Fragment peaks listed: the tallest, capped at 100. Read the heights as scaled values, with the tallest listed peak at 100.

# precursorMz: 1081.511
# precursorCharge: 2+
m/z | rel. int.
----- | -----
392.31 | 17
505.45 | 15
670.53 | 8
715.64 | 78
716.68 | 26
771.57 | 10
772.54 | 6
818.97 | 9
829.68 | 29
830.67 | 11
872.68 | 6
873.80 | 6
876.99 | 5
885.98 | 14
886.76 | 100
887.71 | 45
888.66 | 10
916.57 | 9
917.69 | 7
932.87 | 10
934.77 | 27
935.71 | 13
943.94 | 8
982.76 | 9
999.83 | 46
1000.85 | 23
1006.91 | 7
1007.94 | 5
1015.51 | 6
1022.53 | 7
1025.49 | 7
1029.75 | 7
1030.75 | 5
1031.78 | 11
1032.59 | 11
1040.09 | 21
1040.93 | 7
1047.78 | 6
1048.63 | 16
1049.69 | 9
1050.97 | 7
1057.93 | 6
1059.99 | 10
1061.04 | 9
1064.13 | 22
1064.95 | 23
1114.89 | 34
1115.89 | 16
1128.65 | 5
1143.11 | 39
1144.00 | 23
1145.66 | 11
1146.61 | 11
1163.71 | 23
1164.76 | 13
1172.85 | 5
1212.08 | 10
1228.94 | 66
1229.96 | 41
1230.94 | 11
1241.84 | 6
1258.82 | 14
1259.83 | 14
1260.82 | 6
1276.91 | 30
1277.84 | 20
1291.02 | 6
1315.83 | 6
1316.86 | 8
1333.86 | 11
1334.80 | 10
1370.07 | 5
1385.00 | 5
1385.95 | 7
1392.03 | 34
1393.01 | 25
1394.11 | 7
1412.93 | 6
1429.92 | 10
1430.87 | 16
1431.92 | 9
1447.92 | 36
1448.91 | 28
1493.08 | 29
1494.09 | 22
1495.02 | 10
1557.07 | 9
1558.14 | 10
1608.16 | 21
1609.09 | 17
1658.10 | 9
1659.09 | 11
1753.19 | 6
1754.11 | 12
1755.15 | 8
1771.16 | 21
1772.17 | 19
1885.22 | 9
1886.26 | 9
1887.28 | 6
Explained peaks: 505.45 (y4); 715.64 (y6 +PL); 829.68 (y7 +N); 886.76 (y8 +G); 999.83 (y9 +L); 1114.89 (y10 +D); 1228.94 (y11 +N); 1392.03 (y12 +Y); 1493.08 (y13 +T); 1608.16 (y14 +D); 670.53 (b5); 771.57 (b6 +T); 934.77 (b7 +Y); 1048.63 (b8 +N); 1163.71 (b9 +D); 1276.91 (b10 +L); 1333.86 (b11 +G); 1447.92 (b12 +N); 1658.10 (b14 +PL); 1885.22 (b16 +LN); 916.57 (b7-H2O); 1031.78 (b8-NH3); 1145.66 (b9-H2O); 1258.82 (b10-H2O); 1259.83 (b10-NH3); 1315.83 (b11-H2O); 1316.86 (b11-NH3); 1429.92 (b12-H2O); 1430.87 (b12-NH3); 1754.11 (b15-NH3 or y15-NH3); 1771.16 (y15 or b15); 716.68 (y6 M+1); 772.54 (b6 M+1); 830.67 (y7 M+1); 887.71 (y8 M+1); 935.71 (b7 M+1); 1000.85 (y9 M+1); 1049.69 (b8 M+1); 1115.89 (y10 M+1); 1164.76 (b9 M+1); 1229.96 (y11 M+1); 1260.82 (b10-NH3 M+1); 1277.84 (b10 M+1); 1334.80 (b11 M+1); 1393.01 (y12 M+1); 1431.92 (b12-NH3 M+1); 1448.91 (b12 M+1); 1494.09 (y13 M+1); 1609.09 (y14 M+1); 1659.09 (b14 M+1)
Candidate sequences: {"IYDYDTYNDLGNPLLNMK": "almost certain, 99%"}
Mods: none
Molecular formula: C97H144N22O32S
Theoretical neutral mass: 2161.0038 Da
Measured neutral mass: 2161.007 Da

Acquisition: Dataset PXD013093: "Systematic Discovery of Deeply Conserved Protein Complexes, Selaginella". Sample source (organism): Selaginella moellendorffii. Digestion protease: trypsin. Which instrument? Orbitrap Fusion Lumos. Low-resolution MS/MS; allow 0.5 m/z on fragment masses.